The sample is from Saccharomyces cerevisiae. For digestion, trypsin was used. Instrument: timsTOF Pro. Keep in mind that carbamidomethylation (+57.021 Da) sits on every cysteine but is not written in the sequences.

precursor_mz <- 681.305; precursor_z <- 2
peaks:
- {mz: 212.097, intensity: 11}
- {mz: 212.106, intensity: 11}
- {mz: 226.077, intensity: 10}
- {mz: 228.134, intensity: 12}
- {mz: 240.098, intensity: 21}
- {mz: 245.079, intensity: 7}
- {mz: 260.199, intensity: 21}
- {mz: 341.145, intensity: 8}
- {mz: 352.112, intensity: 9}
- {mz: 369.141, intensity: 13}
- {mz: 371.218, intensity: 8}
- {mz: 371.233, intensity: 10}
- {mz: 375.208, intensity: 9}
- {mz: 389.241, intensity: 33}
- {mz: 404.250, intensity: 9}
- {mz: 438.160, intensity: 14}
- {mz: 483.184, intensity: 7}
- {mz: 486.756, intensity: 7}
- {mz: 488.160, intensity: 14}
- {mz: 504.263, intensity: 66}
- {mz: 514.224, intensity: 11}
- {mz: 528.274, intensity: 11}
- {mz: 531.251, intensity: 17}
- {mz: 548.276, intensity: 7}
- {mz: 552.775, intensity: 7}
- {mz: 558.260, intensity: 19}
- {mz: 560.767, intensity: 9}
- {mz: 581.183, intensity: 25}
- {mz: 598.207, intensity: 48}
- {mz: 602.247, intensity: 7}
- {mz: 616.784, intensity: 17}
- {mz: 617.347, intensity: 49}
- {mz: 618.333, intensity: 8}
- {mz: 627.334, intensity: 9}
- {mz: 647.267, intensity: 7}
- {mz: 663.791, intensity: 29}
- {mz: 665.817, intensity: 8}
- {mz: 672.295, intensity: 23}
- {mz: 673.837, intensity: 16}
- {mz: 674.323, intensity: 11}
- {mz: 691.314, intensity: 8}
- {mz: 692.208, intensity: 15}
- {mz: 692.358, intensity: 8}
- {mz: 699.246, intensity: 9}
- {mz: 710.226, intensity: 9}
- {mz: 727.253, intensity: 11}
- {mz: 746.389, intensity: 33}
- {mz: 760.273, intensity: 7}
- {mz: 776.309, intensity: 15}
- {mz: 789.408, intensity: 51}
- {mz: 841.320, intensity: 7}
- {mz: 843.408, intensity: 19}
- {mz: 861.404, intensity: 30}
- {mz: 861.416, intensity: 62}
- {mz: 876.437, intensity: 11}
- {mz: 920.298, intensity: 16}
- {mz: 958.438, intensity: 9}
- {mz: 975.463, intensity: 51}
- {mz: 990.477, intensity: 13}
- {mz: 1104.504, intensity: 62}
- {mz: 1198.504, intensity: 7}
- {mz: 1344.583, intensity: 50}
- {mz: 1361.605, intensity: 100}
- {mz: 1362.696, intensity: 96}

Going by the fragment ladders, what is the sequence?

The precursor ion (m/z 681.305, charge 2+) has a neutral mass of 1360.595 Da.

y ladder (C-terminus first), start = water + proton (19.018):
y2 260.199: +241.181 = a mass that would fit K + L/I
y3 389.241: +129.042 = E
y4 504.263: +115.022 = D
y5 617.347: +113.084 = L/I
y6 746.389: +129.042 = E
y7 861.416: +115.027 = D
y8 975.463: +114.047 = N
y9 1104.504: +129.041 = E
From the final y ion to the full peptide (MH+): 257.10 = a mass that would fit A + W, or C(+57.02) + P, or E + Q

So far the sequence reads [257.10 Da]ENDELDE[241.181 Da], with masses in place of the unread parts. L is written for L/I.

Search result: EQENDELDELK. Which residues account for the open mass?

The gap of 257.10 is EQ, calculated 257.101.
The gap of 241.181 is LK, calculated 241.179.
Calculated mass 1360.599 Da; observed 1360.595 Da.

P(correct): 99%
Annotated peaks:
1361.605 prec
504.263 y4
1104.504 y9
861.416 y7
975.463 y8
617.347 y5
598.207 b5-H2O
389.241 y3
746.389 y6
672.295 prec-H2O^2
240.098 b2-H2O
260.199 y2
843.408 y7-H2O
616.784 y10^2
488.160 internal ENDE
369.141 b3-H2O
727.253 b6-H2O
371.233 y3-H2O
958.438 y8-NH3
483.184 b4-H2O
841.320 b7-NH3